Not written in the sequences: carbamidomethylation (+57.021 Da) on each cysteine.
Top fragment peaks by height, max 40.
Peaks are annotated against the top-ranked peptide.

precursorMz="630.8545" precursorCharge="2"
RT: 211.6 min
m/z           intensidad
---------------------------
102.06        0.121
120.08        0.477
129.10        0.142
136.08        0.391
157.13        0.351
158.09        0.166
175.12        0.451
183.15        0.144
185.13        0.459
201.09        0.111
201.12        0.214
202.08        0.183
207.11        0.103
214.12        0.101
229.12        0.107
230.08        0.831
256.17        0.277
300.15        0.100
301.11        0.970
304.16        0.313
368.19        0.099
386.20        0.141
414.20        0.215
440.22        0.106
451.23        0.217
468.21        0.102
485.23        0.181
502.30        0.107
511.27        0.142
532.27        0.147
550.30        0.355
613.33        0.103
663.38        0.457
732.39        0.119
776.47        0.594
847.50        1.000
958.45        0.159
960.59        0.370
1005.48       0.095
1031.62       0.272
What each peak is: -
ID: unidentified
Neutral mass: 1259.694 Da

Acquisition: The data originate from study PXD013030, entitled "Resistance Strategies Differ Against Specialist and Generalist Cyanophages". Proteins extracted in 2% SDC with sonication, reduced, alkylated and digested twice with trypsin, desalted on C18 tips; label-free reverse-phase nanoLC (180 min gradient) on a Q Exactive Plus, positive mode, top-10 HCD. Experimental condition: organism: Synechococcus; treatment: cyanophage infection. Cleaved with trypsin. Fragmented using HCD.